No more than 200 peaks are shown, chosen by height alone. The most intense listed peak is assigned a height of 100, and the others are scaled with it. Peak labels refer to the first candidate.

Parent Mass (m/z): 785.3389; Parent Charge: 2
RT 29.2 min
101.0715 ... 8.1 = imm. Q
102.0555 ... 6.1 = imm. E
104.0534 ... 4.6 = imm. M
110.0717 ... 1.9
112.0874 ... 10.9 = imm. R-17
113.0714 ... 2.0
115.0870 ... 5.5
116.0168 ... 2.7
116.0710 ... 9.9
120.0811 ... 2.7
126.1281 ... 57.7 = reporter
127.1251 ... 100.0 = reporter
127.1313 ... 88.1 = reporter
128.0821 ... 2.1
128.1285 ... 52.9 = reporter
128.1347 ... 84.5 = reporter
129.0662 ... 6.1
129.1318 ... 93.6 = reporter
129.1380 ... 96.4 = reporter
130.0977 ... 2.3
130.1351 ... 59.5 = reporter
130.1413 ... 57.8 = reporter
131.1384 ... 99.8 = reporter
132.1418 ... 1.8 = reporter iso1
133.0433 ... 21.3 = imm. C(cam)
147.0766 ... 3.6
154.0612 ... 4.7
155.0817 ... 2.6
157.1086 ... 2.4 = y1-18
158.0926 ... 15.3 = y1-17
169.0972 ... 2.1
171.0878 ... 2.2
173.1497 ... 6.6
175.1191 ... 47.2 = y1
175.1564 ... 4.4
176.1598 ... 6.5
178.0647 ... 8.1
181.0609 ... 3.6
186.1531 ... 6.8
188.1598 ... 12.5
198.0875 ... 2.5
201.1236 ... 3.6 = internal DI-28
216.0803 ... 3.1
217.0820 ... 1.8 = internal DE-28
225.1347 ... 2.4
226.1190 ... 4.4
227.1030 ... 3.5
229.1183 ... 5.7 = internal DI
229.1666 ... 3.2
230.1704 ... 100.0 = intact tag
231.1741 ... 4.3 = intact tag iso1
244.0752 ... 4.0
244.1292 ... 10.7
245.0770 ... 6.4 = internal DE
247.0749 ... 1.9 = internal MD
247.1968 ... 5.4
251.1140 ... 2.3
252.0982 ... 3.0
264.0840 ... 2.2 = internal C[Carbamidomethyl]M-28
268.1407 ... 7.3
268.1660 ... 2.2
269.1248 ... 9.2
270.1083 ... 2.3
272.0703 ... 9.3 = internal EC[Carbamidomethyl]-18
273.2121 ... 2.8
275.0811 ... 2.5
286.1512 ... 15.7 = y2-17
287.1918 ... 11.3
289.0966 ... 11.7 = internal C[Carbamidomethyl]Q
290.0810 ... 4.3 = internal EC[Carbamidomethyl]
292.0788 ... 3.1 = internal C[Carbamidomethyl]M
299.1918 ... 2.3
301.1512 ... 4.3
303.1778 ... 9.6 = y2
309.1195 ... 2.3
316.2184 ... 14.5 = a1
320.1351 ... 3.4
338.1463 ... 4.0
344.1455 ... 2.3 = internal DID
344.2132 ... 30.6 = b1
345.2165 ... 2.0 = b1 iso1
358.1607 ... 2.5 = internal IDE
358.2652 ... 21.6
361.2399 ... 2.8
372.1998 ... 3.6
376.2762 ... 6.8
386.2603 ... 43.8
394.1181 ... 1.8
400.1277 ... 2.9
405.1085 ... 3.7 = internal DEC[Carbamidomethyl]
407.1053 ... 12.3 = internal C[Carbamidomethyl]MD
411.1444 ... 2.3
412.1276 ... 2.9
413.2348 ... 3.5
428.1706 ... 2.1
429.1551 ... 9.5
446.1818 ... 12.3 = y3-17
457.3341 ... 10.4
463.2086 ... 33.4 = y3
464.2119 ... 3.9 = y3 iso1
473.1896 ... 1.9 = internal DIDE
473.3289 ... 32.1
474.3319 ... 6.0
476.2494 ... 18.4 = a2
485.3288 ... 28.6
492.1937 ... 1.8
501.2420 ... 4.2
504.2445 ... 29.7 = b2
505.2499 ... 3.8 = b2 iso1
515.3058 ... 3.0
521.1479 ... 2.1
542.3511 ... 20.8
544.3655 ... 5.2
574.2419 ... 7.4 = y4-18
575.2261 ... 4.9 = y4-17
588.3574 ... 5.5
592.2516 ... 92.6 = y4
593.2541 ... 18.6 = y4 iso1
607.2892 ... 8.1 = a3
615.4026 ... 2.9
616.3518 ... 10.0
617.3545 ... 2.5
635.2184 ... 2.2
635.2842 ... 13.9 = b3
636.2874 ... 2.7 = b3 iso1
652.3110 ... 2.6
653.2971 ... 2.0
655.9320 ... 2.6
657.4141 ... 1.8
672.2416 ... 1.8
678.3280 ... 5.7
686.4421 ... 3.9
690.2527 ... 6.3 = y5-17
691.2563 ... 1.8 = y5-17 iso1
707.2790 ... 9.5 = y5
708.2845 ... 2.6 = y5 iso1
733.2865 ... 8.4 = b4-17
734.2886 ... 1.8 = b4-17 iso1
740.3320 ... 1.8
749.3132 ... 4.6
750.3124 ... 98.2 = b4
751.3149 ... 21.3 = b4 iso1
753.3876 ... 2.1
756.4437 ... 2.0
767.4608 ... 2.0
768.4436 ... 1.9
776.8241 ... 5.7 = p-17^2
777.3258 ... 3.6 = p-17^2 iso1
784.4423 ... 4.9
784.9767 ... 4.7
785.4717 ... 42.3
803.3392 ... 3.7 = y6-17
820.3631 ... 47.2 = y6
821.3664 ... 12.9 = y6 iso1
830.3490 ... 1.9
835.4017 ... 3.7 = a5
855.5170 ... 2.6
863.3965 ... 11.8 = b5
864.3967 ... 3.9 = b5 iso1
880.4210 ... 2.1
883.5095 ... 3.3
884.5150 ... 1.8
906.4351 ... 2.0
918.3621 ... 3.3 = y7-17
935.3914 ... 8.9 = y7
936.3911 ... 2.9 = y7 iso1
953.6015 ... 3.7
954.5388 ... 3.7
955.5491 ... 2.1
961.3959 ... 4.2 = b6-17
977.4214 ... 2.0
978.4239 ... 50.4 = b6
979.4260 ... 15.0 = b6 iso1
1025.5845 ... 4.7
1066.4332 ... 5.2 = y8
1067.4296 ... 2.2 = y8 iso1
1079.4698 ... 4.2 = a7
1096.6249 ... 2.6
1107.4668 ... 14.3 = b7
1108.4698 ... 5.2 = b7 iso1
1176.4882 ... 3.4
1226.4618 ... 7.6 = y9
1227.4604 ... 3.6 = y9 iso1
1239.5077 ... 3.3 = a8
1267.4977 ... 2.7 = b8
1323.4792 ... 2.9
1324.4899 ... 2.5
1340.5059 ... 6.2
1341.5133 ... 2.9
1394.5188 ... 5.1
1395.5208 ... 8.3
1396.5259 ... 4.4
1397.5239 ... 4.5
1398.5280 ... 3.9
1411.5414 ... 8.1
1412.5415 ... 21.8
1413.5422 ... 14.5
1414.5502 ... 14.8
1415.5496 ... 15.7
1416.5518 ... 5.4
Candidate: [TMT6plex]-NC[Carbamidomethyl]MDIDEC[Carbamidomethyl]QR (prob. 0.99)
Modified residues: a TMT 6/10/11-plex tag on the N-terminus, carbamidomethylation on C2 and carbamidomethylation on C8; Chemical formula: C57[13C]4H101N18[15N]O23S3; Precursor error: +3.1 ppm; Matched intensity: 72%; Cleavages seen: 9 of 9; Species: Mus musculus

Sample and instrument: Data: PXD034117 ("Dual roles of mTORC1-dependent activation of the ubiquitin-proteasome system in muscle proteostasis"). Species: Mus musculus. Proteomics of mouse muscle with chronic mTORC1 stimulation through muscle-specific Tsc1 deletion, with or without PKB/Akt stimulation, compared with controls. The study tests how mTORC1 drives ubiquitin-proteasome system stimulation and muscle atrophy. Sample conditions: material: skeletal muscle. The enzyme used for digestion was trypsin. The instrument was Q Exactive HF.